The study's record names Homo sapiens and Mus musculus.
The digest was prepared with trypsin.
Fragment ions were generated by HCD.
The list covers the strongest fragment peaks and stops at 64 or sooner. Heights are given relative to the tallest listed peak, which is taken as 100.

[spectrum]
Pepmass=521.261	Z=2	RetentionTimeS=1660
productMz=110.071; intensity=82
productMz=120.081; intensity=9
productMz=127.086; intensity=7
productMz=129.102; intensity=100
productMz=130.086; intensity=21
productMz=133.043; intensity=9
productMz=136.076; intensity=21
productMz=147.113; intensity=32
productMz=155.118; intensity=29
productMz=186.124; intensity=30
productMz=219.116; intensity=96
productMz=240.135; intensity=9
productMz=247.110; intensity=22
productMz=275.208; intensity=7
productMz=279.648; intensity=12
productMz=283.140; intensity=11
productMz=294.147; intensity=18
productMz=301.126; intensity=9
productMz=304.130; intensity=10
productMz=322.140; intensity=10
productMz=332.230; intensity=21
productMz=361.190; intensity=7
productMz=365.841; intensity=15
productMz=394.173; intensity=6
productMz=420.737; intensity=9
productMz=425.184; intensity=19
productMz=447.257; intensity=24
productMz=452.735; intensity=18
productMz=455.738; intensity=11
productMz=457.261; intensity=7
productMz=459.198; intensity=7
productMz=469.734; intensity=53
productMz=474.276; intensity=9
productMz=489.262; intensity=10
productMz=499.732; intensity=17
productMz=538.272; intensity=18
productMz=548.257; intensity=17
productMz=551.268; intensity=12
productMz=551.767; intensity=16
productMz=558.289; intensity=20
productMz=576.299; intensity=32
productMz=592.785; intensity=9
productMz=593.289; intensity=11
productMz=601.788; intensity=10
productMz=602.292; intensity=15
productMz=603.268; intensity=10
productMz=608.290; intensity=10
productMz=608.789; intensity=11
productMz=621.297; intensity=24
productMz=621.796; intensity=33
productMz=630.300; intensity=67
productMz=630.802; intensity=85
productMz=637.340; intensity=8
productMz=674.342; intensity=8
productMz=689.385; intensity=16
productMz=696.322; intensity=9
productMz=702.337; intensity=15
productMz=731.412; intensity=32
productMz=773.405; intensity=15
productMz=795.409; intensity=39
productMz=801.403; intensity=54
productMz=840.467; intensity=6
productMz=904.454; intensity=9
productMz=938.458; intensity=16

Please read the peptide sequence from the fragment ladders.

At charge 2+, a precursor m/z of 521.261 gives a neutral mass of 1040.507 Da.

y-ion series, C-terminus onward, starting at 19.018 (water plus a proton):
y1 147.113: +128.095 = K
y2 294.147: +147.034 = M(+15.99)
y3 425.184: +131.037 = M
y4 538.272: +113.088 = L/I
y5 637.340: +99.068 = V
y7 795.409: +158.069 = a gap, perhaps A + S, or G + T
Taking the last y ion from MH+ leaves 246.11 = a gap, perhaps M(+15.99) + V

b series read N-terminus first; origin at a proton (1.007):
b2 247.110: +246.103 = a gap, perhaps M(+15.99) + V
b3 304.130: +57.020 = G

Given the precursor mass, the b ion at 304.130 and the y ion at 637.340 break bonds that are 101.05 apart: T

These steps get as far as [gap 246.103]GTVLMM[Oxidation]K, leaving the gaps open. L stands for leucine or isoleucine, which have the same mass.

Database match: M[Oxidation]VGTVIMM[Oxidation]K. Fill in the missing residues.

- M[Oxidation]V: calculated 246.104, observed 246.103
The peptide's calculated mass is 1040.507 Da.

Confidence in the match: 0.95
Identified fragments: 129.102: y1-H2O, 130.086: y1-NH3, 147.113: y1, 219.116: a2, 240.135: b3-CH4SO, 247.110: b2, 294.147: y2, 304.130: b3, 361.190: y3-CH4SO, 425.184: y3, 474.276: y4-CH4SO, 489.262: parent-CH4SO++, 538.272: y4, 637.340: y5, 731.412: y7-CH4SO, 795.409: y7